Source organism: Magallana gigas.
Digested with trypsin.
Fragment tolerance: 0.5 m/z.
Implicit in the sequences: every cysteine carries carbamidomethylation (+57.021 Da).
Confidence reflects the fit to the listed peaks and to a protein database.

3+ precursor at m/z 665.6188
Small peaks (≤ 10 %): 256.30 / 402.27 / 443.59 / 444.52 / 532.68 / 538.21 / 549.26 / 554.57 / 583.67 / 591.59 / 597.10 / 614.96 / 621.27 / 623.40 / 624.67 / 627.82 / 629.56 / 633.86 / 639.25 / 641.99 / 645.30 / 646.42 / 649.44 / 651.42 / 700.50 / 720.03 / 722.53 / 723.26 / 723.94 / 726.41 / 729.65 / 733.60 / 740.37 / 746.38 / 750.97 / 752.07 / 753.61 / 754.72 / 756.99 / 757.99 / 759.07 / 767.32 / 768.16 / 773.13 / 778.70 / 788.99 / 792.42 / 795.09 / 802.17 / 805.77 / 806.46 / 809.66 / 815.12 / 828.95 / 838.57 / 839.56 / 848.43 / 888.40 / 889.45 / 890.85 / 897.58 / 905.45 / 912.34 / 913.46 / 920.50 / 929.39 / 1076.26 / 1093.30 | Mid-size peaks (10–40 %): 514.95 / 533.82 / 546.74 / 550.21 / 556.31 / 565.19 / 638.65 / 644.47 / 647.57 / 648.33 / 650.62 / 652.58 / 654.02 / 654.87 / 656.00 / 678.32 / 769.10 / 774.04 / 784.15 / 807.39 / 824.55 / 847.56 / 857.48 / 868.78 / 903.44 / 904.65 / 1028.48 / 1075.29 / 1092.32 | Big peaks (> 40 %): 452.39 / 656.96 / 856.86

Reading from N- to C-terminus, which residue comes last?
Arginine (R)

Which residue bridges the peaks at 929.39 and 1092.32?
Difference 162.93, in line with tyrosine (Y) (residue mass 163.06).

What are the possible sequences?
WDCGSHGEYPQENLFR
Conf.: firm, 99%
Alternatives: nothing close

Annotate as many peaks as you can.
452.39  y7 2+
533.82  y8 2+
546.74  b9 2+
549.26  y4
678.32  y5
723.94  b12 2+
767.32  y13 2+
806.46  y6
847.56  y14 2+
903.44  y7
929.39  b8
1092.32  b9
1093.30  b9 iso1